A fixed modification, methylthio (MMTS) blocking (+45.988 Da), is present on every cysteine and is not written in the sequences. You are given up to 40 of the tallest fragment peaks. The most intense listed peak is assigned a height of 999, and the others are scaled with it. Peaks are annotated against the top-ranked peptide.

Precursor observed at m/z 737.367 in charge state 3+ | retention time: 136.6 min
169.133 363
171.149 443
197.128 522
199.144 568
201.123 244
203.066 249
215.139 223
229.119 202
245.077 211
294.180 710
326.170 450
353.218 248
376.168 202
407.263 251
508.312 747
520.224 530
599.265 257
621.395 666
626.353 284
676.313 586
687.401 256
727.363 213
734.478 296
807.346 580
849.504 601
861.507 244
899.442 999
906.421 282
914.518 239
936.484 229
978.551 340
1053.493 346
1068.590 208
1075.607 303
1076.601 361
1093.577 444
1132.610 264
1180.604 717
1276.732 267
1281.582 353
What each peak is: {"294.180": "y2 +FK", "407.263": "y3 +I", "508.312": "y4 +T", "621.395": "y5 +I", "734.478": "y6 +I", "849.504": "y7 +D", "978.551": "y8 +E", "1093.577": "y9 +D", "1180.604": "y10 +S", "626.353": "b6", "899.442": "b9 +ASD", "326.170": "internal PEV", "599.265": "internal PEVASD"}
Putative IDs:
1. ATKPEVASDMSDEDIITIFK (prob. 99%)
Mods: none
Calculated mass: 2209.0824 Da
Matched intensity: 44%
Cleavages seen: 11 of 19
Source protein: Cell division control protein 53 (CDC53, Q12018)
Residues: 450-469
Organism: Saccharomyces cerevisiae
Stretches of unproven order: A1-V6, A7-D9, F19-K20

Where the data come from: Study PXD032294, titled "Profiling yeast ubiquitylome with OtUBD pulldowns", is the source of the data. The sample is from Saccharomyces cerevisiae. Experimental condition: material: whole cell lysate, affinity pulldown eluate; medium: YPD; time: mid-exponential phase. Proteolysis: trypsin. Data were collected on Q Exactive.